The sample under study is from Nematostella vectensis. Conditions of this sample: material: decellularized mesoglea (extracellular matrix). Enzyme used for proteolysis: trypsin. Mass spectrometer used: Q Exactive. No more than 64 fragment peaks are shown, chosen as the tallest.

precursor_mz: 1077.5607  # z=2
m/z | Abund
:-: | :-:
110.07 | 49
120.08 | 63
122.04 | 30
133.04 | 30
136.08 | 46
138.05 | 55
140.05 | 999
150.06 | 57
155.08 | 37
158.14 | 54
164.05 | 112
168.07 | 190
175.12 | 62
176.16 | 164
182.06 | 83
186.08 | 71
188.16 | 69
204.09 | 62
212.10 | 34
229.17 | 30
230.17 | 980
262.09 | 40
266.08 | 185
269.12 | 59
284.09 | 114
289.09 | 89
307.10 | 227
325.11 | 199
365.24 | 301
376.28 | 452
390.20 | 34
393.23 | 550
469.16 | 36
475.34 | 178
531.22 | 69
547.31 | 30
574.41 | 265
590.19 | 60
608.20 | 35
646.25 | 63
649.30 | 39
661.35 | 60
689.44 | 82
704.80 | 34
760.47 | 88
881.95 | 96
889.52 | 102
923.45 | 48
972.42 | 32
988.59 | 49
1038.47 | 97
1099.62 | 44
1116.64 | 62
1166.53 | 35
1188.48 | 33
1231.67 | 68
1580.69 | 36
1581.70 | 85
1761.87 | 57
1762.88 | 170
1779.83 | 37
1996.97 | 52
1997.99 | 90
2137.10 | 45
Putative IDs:
1) (+229.16)-YPGNFDDQVEADVVK(+229.16) 0.99
Modified residues: a TMT 6/10/11-plex tag on the N-terminus and a TMT 6/10/11-plex tag on K15 | Chemical formula: C91[13C]8H150N20[15N]2O31 | Calculated mass: 2153.1046 Da | Precursor mass error: +1.0 ppm | Share of listed intensity explained: 50% | Protein match: NEDD8-activating enzyme E1 regulatory subunit (NEMVEDRAFT_v1g182319, A7RV71) | Residues: 441-455 | Taxon: Nematostella vectensis | Precursor neutral mass: 2153.107 Da
Fragment annotation:
120.08  imm(F)
136.08  imm(Y)
230.17  cleaved tag
269.12  internal PGN
365.24  a1
376.28  y1
393.23  b1
475.34  y2
531.22  internal PGNFD
547.31  b3
574.41  y3
646.25  internal PGNFDD
661.35  b4
689.44  y4
760.47  y5
889.52  y6
923.45  b6
988.59  y7
1038.47  b7
1099.62  y8-NH3
1116.64  y8
1166.53  b8
1231.67  y9
1580.69  b12
1761.87  y14